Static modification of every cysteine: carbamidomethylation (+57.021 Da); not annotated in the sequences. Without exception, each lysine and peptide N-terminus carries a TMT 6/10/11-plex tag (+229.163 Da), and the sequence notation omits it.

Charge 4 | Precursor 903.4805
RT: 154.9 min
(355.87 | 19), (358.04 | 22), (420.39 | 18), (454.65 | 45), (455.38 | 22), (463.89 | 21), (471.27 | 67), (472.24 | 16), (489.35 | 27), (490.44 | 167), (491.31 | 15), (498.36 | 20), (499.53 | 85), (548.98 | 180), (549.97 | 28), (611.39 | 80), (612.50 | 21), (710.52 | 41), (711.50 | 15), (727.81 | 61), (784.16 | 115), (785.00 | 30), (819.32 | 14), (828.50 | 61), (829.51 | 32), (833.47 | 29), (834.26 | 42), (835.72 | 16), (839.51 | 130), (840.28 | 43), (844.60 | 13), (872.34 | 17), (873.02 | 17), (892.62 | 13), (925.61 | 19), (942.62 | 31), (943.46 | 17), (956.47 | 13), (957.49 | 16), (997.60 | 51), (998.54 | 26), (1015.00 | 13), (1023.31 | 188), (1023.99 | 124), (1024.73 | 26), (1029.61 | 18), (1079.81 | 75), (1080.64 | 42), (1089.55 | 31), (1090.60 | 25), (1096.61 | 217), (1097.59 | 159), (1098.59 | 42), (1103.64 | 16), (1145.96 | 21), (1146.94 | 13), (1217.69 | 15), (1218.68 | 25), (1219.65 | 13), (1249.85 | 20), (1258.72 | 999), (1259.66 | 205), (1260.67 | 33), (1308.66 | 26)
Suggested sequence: GPNLVESAVPEMIPPTLFGLTEFNPEIQVSR
Conf.: 0.99
Alternative assignments: none close
Modifications: only the fixed ones | Precursor error: -0.7 ppm | Backbone bonds with an ion: 11 of 30 | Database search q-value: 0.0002 | Source protein: RCC1-like G exchanging factor-like protein (RCC1L, Q96I51) | Protein positions: 368-398 | Species: Homo sapiens | Observed mass: 3609.893 Da
Peak labels:
489.35 y_4
828.50 y_7
942.62 y_8
1089.55 y_9
1218.68 y_10
1023.31 y_18++
611.39 b_4
710.52 b_5
839.51 b_6
997.60 b_8
499.53 b_8++
1096.61 b_9
548.98 b_9++
784.16 b_13++
471.27 y_4-H2O
472.24 y_4-H2O isotope
612.50 b_4 isotope
711.50 b_5 isotope
829.51 y_7 isotope
943.46 y_8 isotope
998.54 b_8 isotope
1090.60 y_9 isotope
1097.59 b_9 isotope
1219.65 y_10 isotope

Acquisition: The biological source of the sample is Homo sapiens. The enzyme used for digestion was trypsin. These are CID spectra acquired on Orbitrap Fusion Lumos. The fragment scans are low resolution (about ±0.5 m/z).